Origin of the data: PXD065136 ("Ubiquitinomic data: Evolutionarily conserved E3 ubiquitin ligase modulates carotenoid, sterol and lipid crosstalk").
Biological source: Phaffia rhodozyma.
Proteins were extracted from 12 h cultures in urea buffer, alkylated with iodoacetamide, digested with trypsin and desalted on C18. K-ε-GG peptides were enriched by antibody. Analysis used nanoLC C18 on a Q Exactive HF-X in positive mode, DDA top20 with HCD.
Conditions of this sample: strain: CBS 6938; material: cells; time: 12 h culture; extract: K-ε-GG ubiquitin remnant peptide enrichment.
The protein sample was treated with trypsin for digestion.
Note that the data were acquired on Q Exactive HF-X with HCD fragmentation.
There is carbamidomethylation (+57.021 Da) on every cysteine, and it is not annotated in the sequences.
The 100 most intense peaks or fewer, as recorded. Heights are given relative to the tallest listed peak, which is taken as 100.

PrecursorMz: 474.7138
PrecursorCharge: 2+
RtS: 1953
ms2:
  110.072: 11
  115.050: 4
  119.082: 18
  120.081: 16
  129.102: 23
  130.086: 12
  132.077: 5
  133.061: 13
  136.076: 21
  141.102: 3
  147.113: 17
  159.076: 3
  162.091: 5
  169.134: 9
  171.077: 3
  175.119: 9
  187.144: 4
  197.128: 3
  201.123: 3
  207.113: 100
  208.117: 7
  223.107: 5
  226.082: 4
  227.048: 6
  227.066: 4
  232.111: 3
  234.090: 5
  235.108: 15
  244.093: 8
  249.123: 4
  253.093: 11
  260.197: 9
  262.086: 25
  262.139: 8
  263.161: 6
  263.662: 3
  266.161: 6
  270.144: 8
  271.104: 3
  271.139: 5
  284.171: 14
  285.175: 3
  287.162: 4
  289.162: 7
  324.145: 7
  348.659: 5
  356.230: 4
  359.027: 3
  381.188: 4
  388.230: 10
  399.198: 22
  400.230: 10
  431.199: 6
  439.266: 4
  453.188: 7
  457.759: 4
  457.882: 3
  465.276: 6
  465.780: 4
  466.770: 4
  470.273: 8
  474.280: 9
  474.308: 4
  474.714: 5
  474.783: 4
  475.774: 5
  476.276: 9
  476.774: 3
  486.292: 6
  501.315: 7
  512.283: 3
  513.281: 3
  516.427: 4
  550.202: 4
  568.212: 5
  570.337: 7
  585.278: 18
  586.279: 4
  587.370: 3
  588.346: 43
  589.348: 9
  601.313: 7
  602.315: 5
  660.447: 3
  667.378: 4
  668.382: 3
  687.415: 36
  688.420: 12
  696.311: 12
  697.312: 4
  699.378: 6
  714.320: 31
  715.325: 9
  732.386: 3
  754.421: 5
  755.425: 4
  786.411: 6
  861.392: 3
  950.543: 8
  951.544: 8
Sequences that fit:
- SFEWHDK [almost certain]
Elemental formula: C44H57N11O13 | Calculated mass: 947.4137 Da | Intensity explained: 39% | Cleavages seen: 6 of 6 | From protein: Zuotin and related molecular chaperones (DnaJ superfamily), contains DNA-binding domains (A0A0F7SL72) | Observed mass: 947.413 Da | Order not fixed by the main ion series: none
Assigned peaks:
mz,ion
110.072,imm H
120.081,imm F
129.102,y1-H2O
130.086,y1-NH3
147.113,y1
207.113,a2
208.117,a2 isotope
235.108,b2
262.139,y2
348.659,y5-H2O++
381.188,y3-H2O
399.198,y3
431.199,y6++
453.188,int. EWH
474.714,p++
568.212,int. EWHD
585.278,y4
586.279,y4 isotope
696.311,y5-H2O
697.312,y5-H2O isotope
714.320,y5
715.325,y5 isotope
861.392,y6
Apparently also in the isolation window: YSEGLPGAR (2+), giving y1 175.119, y4 400.230, y6 570.337, y7 699.378, y8 786.411